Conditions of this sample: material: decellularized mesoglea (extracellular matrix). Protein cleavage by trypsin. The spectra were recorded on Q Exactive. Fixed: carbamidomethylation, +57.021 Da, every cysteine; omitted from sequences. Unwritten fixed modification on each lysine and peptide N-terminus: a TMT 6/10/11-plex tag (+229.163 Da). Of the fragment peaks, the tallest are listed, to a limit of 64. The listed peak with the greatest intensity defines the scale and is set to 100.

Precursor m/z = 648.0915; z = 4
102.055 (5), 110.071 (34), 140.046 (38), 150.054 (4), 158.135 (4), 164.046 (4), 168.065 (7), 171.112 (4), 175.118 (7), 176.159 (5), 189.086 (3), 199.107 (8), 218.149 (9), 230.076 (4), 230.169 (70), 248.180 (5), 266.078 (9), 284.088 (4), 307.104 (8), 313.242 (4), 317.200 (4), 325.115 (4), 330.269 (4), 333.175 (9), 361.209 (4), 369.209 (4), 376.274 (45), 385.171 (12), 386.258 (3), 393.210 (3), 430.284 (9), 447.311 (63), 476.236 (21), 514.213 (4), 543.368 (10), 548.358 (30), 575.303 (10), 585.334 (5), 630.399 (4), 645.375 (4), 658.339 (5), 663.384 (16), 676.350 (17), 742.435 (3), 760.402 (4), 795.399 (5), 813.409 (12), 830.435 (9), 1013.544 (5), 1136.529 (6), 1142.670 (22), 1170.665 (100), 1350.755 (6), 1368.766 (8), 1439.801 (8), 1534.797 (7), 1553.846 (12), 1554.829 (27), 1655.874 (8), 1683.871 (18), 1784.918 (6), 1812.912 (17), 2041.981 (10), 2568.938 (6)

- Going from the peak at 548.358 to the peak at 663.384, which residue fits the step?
  Observed 115.026, residue mass 115.027, matched to aspartate (D).

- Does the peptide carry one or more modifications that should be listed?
  None.

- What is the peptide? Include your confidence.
  1. MDVTHKPTADEENDTAK | 0.99

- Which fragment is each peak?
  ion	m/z
y1	376.274
y2	447.311
y3	548.358
y4	663.384
b1	361.209
b2	476.236
b3	575.303
b4	676.350
b5	813.409
b6	1170.665
b8	1368.766
b9	1439.801
b10	1554.829
b11	1683.871
b12	1812.912
b14	2041.981
y2-NH3	430.284
y4-H2O	645.375
y5-NH3	760.402
b4-H2O	658.339
b5-H2O	795.399
b8-H2O	1350.755
a6	1142.670
a11	1655.874
a12	1784.918
internal PT-CO	171.112
internal PT	199.107
internal ND	230.076
internal PTAD	385.171
internal PTADE	514.213
imm E	102.055
imm H	110.071
whole tag	230.169